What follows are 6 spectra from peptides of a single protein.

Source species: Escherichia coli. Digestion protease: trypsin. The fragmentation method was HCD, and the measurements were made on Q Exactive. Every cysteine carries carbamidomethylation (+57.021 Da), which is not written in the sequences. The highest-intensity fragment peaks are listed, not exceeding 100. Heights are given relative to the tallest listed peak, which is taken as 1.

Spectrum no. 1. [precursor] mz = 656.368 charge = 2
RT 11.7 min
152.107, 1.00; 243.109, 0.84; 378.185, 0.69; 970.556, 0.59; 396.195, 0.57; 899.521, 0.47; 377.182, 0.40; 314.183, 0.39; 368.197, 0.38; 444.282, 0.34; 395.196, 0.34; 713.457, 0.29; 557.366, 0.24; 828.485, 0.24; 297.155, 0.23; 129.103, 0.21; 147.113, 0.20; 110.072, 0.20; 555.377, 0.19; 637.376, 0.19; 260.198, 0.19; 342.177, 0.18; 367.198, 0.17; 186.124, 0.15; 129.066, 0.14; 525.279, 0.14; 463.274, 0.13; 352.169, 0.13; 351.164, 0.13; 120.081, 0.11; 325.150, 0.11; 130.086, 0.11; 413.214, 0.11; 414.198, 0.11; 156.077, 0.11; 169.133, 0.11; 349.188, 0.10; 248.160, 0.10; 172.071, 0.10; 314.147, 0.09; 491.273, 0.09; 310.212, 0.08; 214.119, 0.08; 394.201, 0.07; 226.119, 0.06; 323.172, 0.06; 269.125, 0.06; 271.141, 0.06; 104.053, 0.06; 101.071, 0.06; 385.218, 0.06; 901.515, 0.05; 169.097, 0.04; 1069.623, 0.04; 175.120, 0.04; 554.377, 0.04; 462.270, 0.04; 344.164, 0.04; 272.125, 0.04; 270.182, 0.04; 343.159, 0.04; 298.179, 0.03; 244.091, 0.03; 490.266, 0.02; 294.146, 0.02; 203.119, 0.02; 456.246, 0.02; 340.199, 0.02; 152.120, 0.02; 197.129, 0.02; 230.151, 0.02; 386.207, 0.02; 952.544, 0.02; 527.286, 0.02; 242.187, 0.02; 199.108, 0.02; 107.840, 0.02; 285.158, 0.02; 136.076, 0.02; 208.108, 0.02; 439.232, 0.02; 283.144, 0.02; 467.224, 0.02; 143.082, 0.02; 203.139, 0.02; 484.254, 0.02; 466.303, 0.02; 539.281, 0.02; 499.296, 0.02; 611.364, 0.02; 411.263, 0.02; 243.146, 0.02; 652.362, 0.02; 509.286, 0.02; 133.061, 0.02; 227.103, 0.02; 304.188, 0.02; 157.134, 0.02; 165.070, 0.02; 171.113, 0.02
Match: AGNVAADGVIK[Crotonyl]TK
Confidence in the match: 0.99
Next best: n/a
Labelled peaks: 101.07 is a2, 129.07 is b2, 129.10 is y1-H2O, 130.09 is y1-NH3, 147.11 is y1, 230.15 is y2-H2O, 243.11 is b3, 244.09 is internal-ADG, 248.16 is y2, 270.18 is internal-GVI, 271.14 is internal-GNV, 272.13 is internal-DGV, 285.16 is internal-NVA, 314.18 is a4, 325.15 is b4-NH3, 342.18 is b4, 343.16 is internal-ADGV, 385.22 is a5, 411.26 is internal-IK[Crotonyl]T, 413.21 is b5, 444.28 is y3, 466.30 is internal-GVIK[Crotonyl], 467.22 is b6-NH3, 484.25 is b6, 557.37 is y4, 713.46 is y6, 828.49 is y7, 899.52 is y8, 952.54 is y9-H2O, 970.56 is y9, 1069.62 is y10

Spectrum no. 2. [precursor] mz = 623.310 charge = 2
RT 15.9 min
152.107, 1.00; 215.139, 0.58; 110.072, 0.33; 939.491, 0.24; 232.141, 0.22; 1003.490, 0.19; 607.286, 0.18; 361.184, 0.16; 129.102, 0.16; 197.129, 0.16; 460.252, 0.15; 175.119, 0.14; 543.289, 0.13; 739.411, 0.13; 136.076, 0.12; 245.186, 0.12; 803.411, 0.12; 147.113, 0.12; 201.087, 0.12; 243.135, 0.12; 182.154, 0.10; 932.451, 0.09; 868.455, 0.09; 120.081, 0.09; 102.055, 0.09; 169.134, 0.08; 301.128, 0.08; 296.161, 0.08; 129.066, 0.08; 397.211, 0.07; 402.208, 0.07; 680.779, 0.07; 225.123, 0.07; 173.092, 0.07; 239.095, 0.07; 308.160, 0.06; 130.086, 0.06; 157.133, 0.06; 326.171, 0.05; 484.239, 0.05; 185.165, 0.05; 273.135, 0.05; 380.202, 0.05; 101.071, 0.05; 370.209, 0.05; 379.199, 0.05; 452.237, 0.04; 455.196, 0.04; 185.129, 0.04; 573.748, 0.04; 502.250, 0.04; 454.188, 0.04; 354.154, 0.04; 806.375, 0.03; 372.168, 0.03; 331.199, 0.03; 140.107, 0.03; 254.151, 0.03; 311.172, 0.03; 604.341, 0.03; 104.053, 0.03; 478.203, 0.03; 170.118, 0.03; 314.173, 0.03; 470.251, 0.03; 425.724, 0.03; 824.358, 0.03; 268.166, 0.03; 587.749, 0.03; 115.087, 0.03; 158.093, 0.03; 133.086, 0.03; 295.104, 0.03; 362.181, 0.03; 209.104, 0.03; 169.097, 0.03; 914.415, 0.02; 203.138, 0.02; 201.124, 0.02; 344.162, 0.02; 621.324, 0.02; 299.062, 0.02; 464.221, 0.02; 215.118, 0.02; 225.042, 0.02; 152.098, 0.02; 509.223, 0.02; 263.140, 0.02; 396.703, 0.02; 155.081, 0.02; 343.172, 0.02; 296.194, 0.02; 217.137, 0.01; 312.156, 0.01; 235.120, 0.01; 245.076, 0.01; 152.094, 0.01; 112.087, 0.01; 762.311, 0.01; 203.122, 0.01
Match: EIAEK[Crotonyl]M[Oxidation]VEGR
Confidence in the match: 0.99
Next best: n/a
Labelled peaks: 102.06 is a1, 104.05 is imm M, 112.09 is imm R-NH3, 158.09 is y1-NH3, 175.12 is y1, 215.14 is a2, 225.12 is b2-H2O, 232.14 is y2, 243.14 is b2, 296.16 is b3-H2O, 314.17 is b3, 343.17 is y3-H2O, 361.18 is y3, 370.21 is y6-CH4SO 2+, 379.20 is internal-AEK[Crotonyl]-H2O, 397.21 is internal-AEK[Crotonyl], 402.21 is y6 2+, 460.25 is y4, 470.25 is y8-CH4SO 2+, 502.25 is y8 2+, 543.29 is y5-CH4SO, 607.29 is y5, 621.32 is b5-H2O, 739.41 is y6-CH4SO, 803.41 is y6, 868.46 is y7-CH4SO, 932.45 is y7, 939.49 is y8-CH4SO, 1003.49 is y8

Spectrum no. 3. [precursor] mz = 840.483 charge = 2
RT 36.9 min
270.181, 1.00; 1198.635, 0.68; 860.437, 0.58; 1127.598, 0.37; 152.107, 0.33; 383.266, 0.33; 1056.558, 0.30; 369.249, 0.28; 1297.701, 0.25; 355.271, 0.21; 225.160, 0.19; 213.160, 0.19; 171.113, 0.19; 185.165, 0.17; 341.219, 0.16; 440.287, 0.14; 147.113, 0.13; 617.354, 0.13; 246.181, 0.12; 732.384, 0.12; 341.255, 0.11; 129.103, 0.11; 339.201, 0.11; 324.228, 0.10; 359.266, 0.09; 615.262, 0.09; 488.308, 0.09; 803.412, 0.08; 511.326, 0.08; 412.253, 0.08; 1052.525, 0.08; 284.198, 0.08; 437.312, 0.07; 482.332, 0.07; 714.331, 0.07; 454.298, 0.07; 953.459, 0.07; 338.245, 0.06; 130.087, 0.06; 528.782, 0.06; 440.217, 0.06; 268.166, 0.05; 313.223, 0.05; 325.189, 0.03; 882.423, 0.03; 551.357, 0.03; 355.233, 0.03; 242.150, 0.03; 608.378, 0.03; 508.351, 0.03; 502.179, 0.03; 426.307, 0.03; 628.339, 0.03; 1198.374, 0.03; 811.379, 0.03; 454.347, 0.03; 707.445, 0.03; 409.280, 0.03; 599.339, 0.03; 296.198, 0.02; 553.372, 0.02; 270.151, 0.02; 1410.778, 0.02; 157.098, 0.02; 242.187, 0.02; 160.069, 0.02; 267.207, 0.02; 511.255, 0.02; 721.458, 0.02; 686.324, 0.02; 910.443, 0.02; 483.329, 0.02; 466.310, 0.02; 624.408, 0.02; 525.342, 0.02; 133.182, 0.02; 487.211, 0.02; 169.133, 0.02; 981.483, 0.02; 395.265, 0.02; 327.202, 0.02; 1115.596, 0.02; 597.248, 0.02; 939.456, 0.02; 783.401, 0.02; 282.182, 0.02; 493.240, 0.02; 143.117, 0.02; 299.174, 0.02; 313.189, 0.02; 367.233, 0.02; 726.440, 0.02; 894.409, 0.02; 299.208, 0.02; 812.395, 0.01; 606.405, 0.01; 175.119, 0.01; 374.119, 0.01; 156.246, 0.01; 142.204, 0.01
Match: IGVLVAAK[Crotonyl]GADEELVK
Confidence in the match: 0.99
Next best: n/a
Labelled peaks: 129.10 is y1-H2O, 130.09 is y1-NH3, 143.12 is a2, 147.11 is y1, 157.10 is internal-GV, 171.11 is b2, 185.17 is internal-VL-CO, 213.16 is internal-VL, 242.15 is internal-VAA, 242.19 is a3, 246.18 is y2, 268.17 is internal-AK[Crotonyl], 270.18 is b3, 284.20 is internal-LVA, 325.19 is internal-AK[Crotonyl]G, 339.20 is internal-AAK[Crotonyl], 341.26 is y3-H2O, 355.23 is internal-LVAA, 355.27 is a4, 359.27 is y3, 369.25 is internal-GVLV, 374.12 is internal-DEE, 383.27 is b4, 440.22 is internal-K[Crotonyl]GAD, 482.33 is b5, 488.31 is y4, 528.78 is y9 2+, 553.37 is b6, 599.34 is y5-H2O, 617.35 is y5, 624.41 is b7, 732.38 is y6, 803.41 is y7, 860.44 is y8, 1056.56 is y9, 1127.60 is y10, 1198.64 is y11, 1297.70 is y12, 1410.78 is y13

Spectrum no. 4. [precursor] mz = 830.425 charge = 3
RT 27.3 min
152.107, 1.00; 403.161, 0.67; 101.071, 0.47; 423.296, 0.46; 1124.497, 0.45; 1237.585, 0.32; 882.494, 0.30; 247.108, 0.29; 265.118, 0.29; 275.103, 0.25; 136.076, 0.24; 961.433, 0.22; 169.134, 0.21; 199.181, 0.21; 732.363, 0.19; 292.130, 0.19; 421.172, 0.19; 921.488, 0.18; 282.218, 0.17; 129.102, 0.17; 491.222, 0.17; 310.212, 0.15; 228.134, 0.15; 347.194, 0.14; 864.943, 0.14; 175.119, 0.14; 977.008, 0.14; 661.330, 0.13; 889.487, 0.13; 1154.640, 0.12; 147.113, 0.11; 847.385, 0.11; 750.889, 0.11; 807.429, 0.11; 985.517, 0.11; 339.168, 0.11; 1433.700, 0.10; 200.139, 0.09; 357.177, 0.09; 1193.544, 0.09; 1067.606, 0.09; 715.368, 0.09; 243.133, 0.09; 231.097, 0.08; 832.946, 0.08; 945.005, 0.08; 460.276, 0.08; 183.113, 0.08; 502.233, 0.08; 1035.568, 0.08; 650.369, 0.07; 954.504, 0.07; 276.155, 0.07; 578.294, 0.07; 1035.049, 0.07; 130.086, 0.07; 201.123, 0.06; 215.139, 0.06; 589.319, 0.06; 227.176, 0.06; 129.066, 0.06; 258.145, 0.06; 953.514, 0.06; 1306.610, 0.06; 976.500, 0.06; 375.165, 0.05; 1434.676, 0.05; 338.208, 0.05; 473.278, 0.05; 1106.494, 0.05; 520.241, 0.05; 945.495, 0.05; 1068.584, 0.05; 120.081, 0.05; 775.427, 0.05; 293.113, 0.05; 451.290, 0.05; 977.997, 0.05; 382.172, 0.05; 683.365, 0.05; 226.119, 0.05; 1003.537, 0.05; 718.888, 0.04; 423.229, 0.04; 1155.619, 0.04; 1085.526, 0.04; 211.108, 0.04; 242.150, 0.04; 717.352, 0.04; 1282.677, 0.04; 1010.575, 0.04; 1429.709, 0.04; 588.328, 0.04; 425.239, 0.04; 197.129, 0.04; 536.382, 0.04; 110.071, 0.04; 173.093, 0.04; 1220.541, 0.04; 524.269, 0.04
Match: EYQVQLDIAM[Oxidation]QSGKPK[Crotonyl]EIAEK
Confidence in the match: 0.98
Next best: n/a
Labelled peaks: 101.07 is imm Q, 129.10 is y1-H2O, 130.09 is y1-NH3, 136.08 is imm Y, 147.11 is y1, 258.15 is y2-H2O, 265.12 is a2, 275.10 is b2-H2O, 276.16 is y2, 293.11 is b2, 347.19 is y3, 357.18 is internal-QLD, 403.16 is b3-H2O, 421.17 is b3, 460.28 is y4, 502.23 is b4-H2O, 520.24 is b4, 589.32 is y5, 715.37 is y12 2+, 718.89 is y13-CH4SO 2+, 750.89 is y13 2+, 775.43 is y14-CH4SO 2+, 807.43 is y14 2+, 832.95 is y15-CH4SO 2+, 864.94 is y15 2+, 882.49 is y7, 889.49 is y16-CH4SO 2+, 921.49 is y16 2+, 953.51 is y17-CH4SO 2+, 976.50 is y17-H2O 2+, 977.01 is y17-NH3 2+, 985.52 is y17 2+, 1010.58 is y8, 1035.05 is y18 2+, 1067.61 is y9, 1154.64 is y10

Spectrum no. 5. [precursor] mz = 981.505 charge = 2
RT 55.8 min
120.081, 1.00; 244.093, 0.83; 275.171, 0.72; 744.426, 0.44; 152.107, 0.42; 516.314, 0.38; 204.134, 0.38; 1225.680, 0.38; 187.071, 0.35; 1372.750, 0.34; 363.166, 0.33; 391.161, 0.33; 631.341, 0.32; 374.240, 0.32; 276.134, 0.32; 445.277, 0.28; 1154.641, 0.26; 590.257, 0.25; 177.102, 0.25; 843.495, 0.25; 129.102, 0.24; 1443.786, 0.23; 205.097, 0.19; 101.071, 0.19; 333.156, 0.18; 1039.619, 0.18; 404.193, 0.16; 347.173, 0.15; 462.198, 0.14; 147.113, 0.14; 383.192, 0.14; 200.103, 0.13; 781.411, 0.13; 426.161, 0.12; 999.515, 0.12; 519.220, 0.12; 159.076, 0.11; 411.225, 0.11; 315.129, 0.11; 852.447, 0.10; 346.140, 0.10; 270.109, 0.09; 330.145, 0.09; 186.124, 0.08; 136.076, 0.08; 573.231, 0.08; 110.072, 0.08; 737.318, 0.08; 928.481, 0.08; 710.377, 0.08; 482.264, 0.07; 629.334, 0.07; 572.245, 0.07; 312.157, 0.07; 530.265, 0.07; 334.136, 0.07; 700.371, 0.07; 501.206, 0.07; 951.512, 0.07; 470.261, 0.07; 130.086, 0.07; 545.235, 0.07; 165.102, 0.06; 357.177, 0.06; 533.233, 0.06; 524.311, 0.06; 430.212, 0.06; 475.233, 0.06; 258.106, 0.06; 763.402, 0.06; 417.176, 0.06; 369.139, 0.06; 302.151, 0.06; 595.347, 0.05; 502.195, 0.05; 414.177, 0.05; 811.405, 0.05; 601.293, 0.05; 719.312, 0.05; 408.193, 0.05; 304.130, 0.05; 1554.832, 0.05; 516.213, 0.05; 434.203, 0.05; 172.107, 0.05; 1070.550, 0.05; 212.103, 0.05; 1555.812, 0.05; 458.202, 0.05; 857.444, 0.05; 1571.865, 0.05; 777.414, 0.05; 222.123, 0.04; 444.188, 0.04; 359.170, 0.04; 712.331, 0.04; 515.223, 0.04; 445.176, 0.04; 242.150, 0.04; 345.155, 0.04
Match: DAGFQAFADK[Crotonyl]VLDAAVAGK
Confidence in the match: 0.99
Next best: n/a
Labelled peaks: 101.07 is imm Q, 120.08 is imm F, 129.10 is y1-H2O, 130.09 is y1-NH3, 147.11 is y1, 159.08 is a2, 172.11 is internal-QA-CO, 177.10 is internal-GF-CO, 186.12 is y2-H2O, 187.07 is b2, 200.10 is internal-QA, 204.13 is y2, 205.10 is internal-GF, 242.15 is internal-AAV, 244.09 is b3, 275.17 is y3, 276.13 is internal-FQ, 312.16 is internal-DK[Crotonyl], 333.16 is internal-GFQ, 347.17 is internal-FQA, 357.18 is internal-DAAV, 363.17 is a4, 374.24 is y4, 383.19 is internal-ADK[Crotonyl], 391.16 is b4, 404.19 is internal-AGFQ, 411.23 is internal-DK[Crotonyl]V, 445.28 is y5, 482.26 is internal-ADK[Crotonyl]V, 501.21 is b5-H2O, 502.20 is b5-NH3, 516.31 is y6, 519.22 is b5, 524.31 is internal-DK[Crotonyl]VL, 530.27 is internal-FADK[Crotonyl], 572.25 is b6-H2O, 573.23 is b6-NH3, 590.26 is b6, 631.34 is y7, 719.31 is b7-H2O, 744.43 is y8, 777.41 is y15-H2O 2+, 843.50 is y9, 1039.62 is y10, 1154.64 is y11, 1225.68 is y12, 1372.75 is y13, 1443.79 is y14

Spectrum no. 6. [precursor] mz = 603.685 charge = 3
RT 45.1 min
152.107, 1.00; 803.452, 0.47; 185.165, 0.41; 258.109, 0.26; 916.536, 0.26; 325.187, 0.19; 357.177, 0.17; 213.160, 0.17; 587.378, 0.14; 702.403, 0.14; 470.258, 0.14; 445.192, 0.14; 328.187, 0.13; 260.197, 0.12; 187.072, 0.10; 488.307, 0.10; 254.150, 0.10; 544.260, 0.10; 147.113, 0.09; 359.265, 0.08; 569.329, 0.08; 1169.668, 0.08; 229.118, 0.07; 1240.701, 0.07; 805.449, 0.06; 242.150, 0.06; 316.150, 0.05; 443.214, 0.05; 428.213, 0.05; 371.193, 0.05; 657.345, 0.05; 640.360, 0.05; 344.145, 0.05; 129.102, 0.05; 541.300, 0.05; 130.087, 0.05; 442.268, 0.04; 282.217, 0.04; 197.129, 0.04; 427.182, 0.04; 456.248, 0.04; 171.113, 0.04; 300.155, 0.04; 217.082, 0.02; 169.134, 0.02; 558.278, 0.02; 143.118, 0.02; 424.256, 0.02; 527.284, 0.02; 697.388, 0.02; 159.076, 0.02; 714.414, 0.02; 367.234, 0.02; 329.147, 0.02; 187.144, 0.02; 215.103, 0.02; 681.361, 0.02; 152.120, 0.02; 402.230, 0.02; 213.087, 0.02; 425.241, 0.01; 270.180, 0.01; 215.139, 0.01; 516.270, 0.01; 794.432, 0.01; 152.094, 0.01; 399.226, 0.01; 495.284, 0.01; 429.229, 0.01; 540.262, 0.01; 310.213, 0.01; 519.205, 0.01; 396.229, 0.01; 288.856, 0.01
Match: VLDAAVAGK[Crotonyl]ITDVEVLK
Confidence in the match: 0.99
Next best: n/a
Labelled peaks: 129.10 is y1-H2O, 130.09 is y1-NH3, 143.12 is internal-AV-CO, 147.11 is y1, 159.08 is internal-DA-CO, 171.11 is internal-AV, 185.17 is a2, 187.07 is internal-DA, 187.14 is internal-IT-CO, 197.13 is internal-IT-H2O, 213.16 is b2, 215.10 is internal-DV, 215.14 is internal-IT, 217.08 is internal-TD, 229.12 is internal-LD, 242.15 is internal-AAV, 254.15 is internal-GK[Crotonyl], 258.11 is internal-DAA, 260.20 is y2, 282.22 is internal-K[Crotonyl]I-CO, 300.16 is internal-LDA, 310.21 is internal-K[Crotonyl]I, 316.15 is internal-TDV, 325.19 is internal-AGK[Crotonyl], 328.19 is b3, 344.15 is internal-DVE, 357.18 is internal-DAAV, 359.27 is y3, 367.23 is internal-GK[Crotonyl]I, 371.19 is internal-LDAA, 399.23 is b4, 402.23 is y7 2+, 424.26 is internal-VAGK[Crotonyl], 442.27 is a5, 443.21 is internal-DVEV, 445.19 is internal-TDVE, 470.26 is b5, 488.31 is y4, 495.28 is b10-NH3 2+, 569.33 is b6, 587.38 is y5, 697.39 is b8, 702.40 is y6, 803.45 is y7, 916.54 is y8, 1169.67 is y10

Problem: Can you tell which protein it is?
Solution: Elongation factor Ts (tsf, P0A6P3).

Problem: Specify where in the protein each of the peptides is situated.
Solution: AGNVAADGVIKTK (53-65), DAGFQAFADKVLDAAVAGK (86-104), VLDAAVAGKITDVEVLK (96-112), IGVLVAAKGADEELVK (152-167), EYQVQLDIAMQSGKPKEIAEK (194-214), EIAEKMVEGR (210-219).

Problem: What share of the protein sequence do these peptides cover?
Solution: Together they cover 82 out of 283 residues (29%).